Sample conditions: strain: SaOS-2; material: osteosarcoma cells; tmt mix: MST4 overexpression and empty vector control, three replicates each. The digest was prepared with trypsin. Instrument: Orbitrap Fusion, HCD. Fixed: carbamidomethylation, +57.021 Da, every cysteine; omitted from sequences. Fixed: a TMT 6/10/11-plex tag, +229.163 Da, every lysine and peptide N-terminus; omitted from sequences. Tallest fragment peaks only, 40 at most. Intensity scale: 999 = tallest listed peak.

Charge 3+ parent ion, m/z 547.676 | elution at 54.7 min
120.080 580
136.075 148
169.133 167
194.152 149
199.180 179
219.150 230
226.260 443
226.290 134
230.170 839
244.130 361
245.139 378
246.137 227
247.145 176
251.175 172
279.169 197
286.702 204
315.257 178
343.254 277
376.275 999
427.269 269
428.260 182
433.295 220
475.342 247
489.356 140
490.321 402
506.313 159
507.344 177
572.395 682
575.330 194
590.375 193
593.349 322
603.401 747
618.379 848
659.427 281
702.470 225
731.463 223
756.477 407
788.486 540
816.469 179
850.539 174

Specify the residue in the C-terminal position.
Residue: lysine (K).

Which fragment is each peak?
ion	m/z
immonium F	120.080
cleaved tag	230.170
y3 2+	286.702
a1	315.257
b1	343.254
y1	376.275
y6 2+	427.269
y2	475.342
b2	490.321
y3	572.395
b3	618.379
y4	659.427
b4	731.463
y5	756.477
b5	788.486

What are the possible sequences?
LFQLGPPSPVK
Est. probability: 0.99
Alternatives: n/a

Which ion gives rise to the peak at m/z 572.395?
The identity of the m/z 572.395 peak is y3: the last 3 residues (PVK), charge 1+.

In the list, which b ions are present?
b1, b2, b3, b4 and b5.